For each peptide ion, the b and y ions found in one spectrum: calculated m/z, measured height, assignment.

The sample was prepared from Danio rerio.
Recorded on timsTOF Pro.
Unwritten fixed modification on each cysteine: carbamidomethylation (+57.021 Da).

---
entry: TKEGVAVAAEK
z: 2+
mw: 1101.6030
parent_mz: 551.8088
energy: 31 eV
x: [230.150, 276.155, 347.193, 359.193, 416.214, 418.230, 515.282, 517.298, 586.320, 588.335, 685.388, 687.404, 744.425, 756.425, 827.462, 873.468, 956.505, 1001.563]
RelativeIntensity: [26, 9, 20, 44, 26, 45, 12, 22, 27, 36, 15, 15, 87, 10, 11, 100, 10, 10]
ion: ["b2", "y2", "y3", "b3", "b4", "y4", "b5", "y5", "b6", "y6", "b7", "y7", "y8", "b8", "b9", "y9", "b10", "y10"]

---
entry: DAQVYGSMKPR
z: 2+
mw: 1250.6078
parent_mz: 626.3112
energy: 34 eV
x: [272.172, 315.130, 400.267, 414.198, 531.307, 577.262, 618.339, 634.283, 675.361, 721.315, 838.424, 852.356, 937.492, 1065.551]
RelativeIntensity: [29, 40, 7, 20, 19, 6, 12, 6, 100, 12, 62, 2, 14, 2]
ion: ["y2", "b3", "y3", "b4", "y4", "b5", "y5", "b6", "y6", "b7", "y7", "b8", "y8", "y9"]

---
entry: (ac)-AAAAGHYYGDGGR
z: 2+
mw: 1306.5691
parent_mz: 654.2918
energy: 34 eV
x: [232.140, 256.129, 289.162, 327.166, 384.188, 404.189, 461.210, 521.247, 624.274, 684.310, 787.337, 847.373, 904.395, 924.396, 981.417, 1019.422, 1052.454, 1076.443, 1123.492, 1194.529]
RelativeIntensity: [5, 36, 44, 42, 28, 18, 40, 62, 71, 19, 100, 6, 2, 15, 23, 9, 20, 5, 7, 4]
ion: ["y2", "b3", "y3", "b4", "b5", "y4", "y5", "b6", "y6", "b7", "y7", "b8", "b9", "y8", "y9", "b10", "y10", "b11", "y11", "y12"]

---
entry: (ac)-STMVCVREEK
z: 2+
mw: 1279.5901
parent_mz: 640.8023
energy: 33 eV
x: [276.155, 362.138, 461.206, 561.299, 660.367, 820.398, 876.407, 919.467, 1050.507, 1134.492, 1151.555]
RelativeIntensity: [16, 32, 36, 100, 29, 78, 35, 75, 73, 36, 32]
ion: ["y2", "b3", "b4", "y4", "y5", "y6", "b7", "y7", "y8", "b9", "y9"]

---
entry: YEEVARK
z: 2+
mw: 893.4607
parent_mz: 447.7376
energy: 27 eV
x: [293.113, 303.214, 374.251, 422.156, 473.319, 521.224, 602.362, 731.405, 748.362]
RelativeIntensity: [41, 7, 85, 21, 66, 2, 44, 100, 10]
ion: ["b2", "y2", "y3", "b3", "y4", "b4", "y5", "y6", "b6"]